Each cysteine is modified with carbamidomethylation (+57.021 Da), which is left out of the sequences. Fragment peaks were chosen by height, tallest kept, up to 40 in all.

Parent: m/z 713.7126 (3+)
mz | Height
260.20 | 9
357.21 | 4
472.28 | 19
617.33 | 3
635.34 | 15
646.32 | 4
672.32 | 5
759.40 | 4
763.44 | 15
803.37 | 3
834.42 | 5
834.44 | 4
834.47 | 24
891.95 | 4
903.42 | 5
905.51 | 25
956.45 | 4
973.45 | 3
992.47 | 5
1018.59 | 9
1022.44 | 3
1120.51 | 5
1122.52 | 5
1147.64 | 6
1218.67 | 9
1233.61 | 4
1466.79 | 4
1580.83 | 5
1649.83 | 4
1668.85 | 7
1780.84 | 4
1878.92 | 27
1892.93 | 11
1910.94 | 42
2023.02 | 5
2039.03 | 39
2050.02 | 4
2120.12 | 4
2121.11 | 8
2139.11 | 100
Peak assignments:
y2: 260.20
b3: 357.21
y4: 472.28
y5-H2O: 617.33
y5: 635.34
y6: 763.44
b7-NH3: 803.37
b15++: 834.42
y15++: 834.44
y7: 834.47
y16++: 891.95
b8-H2O: 903.42
y8: 905.51
b9: 992.47
y9: 1018.59
y10: 1147.64
y11: 1218.67
y13: 1466.79
y14: 1580.83
b15-H2O: 1649.83
y18-NH3: 2023.02
p: 2139.11
Peptide matches: {"VKEN[Deamidated]SNFTAELAAKYPDIK": "probable, 85%", "VKENSNFTAELAAKYPDIK at M+1": "outside chance, 10%"}
Deamidation and a 13C precursor both add about 1 Da.
Molecular formula: C96H151N23O32; Precursor mass error: +12.3 ppm; Measured neutral mass: 2138.116 Da; Residues whose order the peaks leave open: V1-E3, F7-T8, P16-D17, I18-K19

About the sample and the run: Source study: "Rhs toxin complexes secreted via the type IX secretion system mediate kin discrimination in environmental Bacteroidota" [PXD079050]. This sample is of Chryseobacterium nematophagum origin. Sample details: material: culture supernatant (secreted proteins); genotype: wild type; time: overnight culture; extract: TCA precipitation. Peptides were produced with trypsin as the protease. The data come from timsTOF HT.